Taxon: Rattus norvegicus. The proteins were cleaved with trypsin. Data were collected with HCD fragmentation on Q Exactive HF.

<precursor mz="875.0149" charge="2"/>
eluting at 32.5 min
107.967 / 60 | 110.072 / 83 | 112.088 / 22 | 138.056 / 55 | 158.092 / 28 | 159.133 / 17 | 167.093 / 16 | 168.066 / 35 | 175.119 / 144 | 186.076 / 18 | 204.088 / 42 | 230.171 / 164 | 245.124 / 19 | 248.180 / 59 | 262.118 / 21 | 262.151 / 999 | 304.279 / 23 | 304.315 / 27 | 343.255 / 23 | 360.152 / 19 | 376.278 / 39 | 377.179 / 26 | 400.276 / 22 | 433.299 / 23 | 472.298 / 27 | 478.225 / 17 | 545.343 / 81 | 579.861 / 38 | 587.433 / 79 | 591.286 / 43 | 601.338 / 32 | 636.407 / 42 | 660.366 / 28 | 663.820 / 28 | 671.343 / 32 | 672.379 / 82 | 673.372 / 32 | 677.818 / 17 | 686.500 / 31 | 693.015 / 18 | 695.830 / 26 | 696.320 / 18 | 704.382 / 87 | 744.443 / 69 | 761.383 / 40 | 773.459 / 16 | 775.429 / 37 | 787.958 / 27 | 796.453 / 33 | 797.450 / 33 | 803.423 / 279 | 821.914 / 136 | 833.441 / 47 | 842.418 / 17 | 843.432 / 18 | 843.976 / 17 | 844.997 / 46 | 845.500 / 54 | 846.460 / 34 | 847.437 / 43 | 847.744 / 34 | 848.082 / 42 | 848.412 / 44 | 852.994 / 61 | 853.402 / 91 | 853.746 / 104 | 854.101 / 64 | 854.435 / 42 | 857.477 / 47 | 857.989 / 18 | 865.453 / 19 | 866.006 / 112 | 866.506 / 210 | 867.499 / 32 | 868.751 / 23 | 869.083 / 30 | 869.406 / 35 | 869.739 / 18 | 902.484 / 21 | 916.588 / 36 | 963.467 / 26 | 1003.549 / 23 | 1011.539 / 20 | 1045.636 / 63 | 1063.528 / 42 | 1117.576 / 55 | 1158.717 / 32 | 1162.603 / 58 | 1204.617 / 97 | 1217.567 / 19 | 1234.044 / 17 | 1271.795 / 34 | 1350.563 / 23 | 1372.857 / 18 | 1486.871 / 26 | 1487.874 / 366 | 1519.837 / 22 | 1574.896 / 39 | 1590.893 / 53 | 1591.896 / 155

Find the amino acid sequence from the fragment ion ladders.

The precursor ion (m/z 875.0149, charge 2+) has a neutral mass of 1748.015 Da.

Start at 19.018 (water plus a proton) and follow the y series from the C-terminus:
y1 175.119: +156.101 = R
y2 262.151: +87.032 = S
y3 377.179: +115.028 = D
y4 478.225: +101.046 = T
y? 833.441: +355.216 = a gap (residues unknown)
y? 1063.528: +230.087 = a gap, perhaps E + T
y? 1162.603: +99.075 = V
Subtract the last y ion from the whole peptide (MH+): 586.42 = K(+229.16) with the terminal +229.16

Starting from a proton (1.007), the b series reads from the N-terminus:
b1 587.433: +586.426 = K(+229.16) with the terminal +229.16
b2 686.500: +99.067 = V
b4 916.588: +230.088 = a gap, perhaps E + T
b5 1045.636: +129.048 = E
b6 1158.717: +113.081 = L/I
b7 1271.795: +113.078 = L/I
b8 1372.857: +101.062 = T
b9 1487.874: +115.017 = D
b10 1574.896: +87.022 = S
Subtract the last b ion from the whole peptide (MH+, less water): 156.12 = R

Sequence with mass gaps: [+229.1629]-K[+229.1629]V[230.088]ELLTDSR. L = Leu or Ile.

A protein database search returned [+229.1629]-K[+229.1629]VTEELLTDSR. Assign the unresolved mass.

TE weighs 230.090, for the gap of 230.088.
Whole peptide: calculated 1748.009 Da, measured 1748.015.

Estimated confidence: 99%
Identified fragments:
- 112.088: imm(R-NH3)
- 158.092: y1-NH3
- 175.119: y1
- 230.171: tag ion
- 245.124: y2-NH3
- 262.151: y2
- 360.152: y3-NH3
- 377.179: y3
- 478.225: y4
- 579.861: b6++
- 587.433: b1
- 636.407: b7++
- 686.500: b2
- 744.443: b9++
- 787.958: b10++
- 833.441: y7
- 866.006: precursor-H2O++
- 866.506: precursor-NH3++
- 916.588: b4
- 1045.636: b5
- 1063.528: y9
- 1158.717: b6
- 1162.603: y10
- 1271.795: b7
- 1372.857: b8
- 1487.874: b9
- 1574.896: b10